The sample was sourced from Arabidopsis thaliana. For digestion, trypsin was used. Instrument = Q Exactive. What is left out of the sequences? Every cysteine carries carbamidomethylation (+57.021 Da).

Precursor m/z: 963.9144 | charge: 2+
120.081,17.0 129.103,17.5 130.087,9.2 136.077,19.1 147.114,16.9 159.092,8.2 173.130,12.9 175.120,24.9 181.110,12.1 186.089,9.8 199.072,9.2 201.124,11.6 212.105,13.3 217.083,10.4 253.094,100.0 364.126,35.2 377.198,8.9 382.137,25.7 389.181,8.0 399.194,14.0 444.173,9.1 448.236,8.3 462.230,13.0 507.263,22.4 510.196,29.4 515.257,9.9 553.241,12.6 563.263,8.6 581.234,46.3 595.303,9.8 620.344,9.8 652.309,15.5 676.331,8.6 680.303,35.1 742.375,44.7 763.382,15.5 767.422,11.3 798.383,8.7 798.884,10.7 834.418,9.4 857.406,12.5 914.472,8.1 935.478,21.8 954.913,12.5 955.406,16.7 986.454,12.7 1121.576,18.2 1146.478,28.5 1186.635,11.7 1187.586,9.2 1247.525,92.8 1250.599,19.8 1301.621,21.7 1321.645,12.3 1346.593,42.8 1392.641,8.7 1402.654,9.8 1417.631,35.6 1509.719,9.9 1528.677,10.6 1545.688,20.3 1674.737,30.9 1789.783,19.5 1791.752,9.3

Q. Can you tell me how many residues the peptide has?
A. The peptide has 16 residues.

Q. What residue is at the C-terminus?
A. Arginine (R)

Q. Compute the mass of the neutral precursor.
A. Result 1925.814 Da; calc: (m/z − 1.00728) × 2.

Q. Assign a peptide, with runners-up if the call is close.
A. HDEQAVTCEDFFAAMR
Confidence in the match: 0.99
Alternative assignments: none in contention

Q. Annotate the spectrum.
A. 120.081 [Imm-F] | 173.130 [int. VT-CO] | 175.120 [y1] | 201.124 [int. VT] | 253.094 [b2] | 364.126 [b3-H2O] | 377.198 [y3] | 382.137 [b3] | 444.173 [int. DEQA] | 448.236 [y4] | 510.196 [b4] | 553.241 [a5] | 581.234 [b5] | 595.303 [y5] | 652.309 [a6] | 680.303 [b6] | 742.375 [y6] | 857.406 [y7] | 954.913 [precursor-H2O^2+] | 955.406 [precursor-NH3^2+] | 986.454 [y8] | 1146.478 [y9] | 1247.525 [y10] | 1346.593 [y11] | 1417.631 [y12] | 1528.677 [y13-NH3] | 1545.688 [y13] | 1674.737 [y14]

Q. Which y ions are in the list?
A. y1, y3, y4, y5, y6, y7, y8, y9, y10, y11, y12, y13 and y14.

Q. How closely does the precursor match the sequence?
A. Taking 963.9091 as the calculated m/z, the error equals +5.5 ppm.